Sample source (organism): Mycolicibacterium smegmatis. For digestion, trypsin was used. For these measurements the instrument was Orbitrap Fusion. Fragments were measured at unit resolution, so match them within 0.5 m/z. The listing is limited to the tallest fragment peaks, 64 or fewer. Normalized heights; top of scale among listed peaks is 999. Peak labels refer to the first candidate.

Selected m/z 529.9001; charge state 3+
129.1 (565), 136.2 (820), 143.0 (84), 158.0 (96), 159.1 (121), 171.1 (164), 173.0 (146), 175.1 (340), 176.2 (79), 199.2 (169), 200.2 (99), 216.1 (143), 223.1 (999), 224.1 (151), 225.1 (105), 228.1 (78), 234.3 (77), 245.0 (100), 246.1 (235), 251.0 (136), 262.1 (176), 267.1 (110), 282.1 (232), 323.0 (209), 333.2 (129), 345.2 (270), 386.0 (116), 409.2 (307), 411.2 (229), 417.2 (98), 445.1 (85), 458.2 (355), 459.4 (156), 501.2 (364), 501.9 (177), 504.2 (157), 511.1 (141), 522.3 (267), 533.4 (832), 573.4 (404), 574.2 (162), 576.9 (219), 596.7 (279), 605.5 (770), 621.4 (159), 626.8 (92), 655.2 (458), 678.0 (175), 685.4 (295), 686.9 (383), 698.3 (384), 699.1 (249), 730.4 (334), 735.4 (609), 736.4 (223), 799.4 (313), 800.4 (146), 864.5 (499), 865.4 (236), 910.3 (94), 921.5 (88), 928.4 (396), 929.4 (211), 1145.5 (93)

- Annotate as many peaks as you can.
  533.4 [y8^2] | 136.2 [imm Y] | 605.5 [y10^2] | 129.1 [b2] | 928.4 [y7] | 698.3 [b13-H2O^2] | 686.9 [y11^2] | 458.2 [y11^3] | 175.1 [y1] | 730.4 [y12^2] | 799.4 [y6] | 409.2 [y3] | 685.4 [y5] | 522.3 [y4] | 576.9 [y9^2] | 929.4 [y7 13C] | 262.1 [y2] | 678.0 [y11-H2O^2] | 800.4 [y6 13C] | 216.1 [b3] | 511.1 [y13^3]

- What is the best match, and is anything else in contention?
  GASYGSHENYLM[Oxidation]SR (99%)

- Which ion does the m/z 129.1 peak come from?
  m/z 129.1 corresponds to b2, i.e. the first 2 residues (GA), charge 1+.

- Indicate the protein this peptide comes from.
  Pup deamidase/depupylase (dop, A0QZ49), residues 150 to 163.

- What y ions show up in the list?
  y1, y2, y3, y4, y5, y6, y7, y8, y9, y10, y11, y12 and y13.

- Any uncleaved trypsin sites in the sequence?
  None.